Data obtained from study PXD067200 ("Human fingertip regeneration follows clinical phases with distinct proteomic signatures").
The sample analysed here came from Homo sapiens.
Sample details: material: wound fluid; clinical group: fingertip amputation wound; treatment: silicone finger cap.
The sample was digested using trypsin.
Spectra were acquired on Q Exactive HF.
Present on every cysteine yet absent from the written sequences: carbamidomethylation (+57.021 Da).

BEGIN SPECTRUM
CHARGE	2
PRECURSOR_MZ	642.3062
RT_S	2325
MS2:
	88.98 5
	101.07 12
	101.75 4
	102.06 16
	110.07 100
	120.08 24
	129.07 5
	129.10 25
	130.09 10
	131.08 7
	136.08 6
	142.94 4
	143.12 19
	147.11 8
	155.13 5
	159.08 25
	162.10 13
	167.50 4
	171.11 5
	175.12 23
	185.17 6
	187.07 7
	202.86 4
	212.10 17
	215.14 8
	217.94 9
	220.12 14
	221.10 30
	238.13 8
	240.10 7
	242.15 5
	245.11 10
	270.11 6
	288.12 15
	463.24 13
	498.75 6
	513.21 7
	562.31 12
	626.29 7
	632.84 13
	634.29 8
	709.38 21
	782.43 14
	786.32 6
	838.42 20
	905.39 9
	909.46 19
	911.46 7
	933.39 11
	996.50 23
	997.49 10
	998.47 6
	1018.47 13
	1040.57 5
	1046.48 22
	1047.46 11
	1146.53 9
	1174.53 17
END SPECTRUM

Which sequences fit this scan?
TGESAEFVCKR (high)

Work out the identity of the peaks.
175.12 (y1+) | 463.24 (y3+) | 562.31 (y4+) | 709.38 (y5+) | 838.42 (y6+) | 909.46 (y7+) | 996.50 (y8+) | 498.75 (y8++) | 159.08 (b2+) | 288.12 (b3+) | 270.11 (b3-H2O+) | 131.08 (a2+) | 102.06 (imm E) | 120.08 (imm F)

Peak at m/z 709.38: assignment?
m/z 709.38 is y5+: the last 5 residues (FVCKR), charge 1+.

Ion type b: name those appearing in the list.
b2 and b3.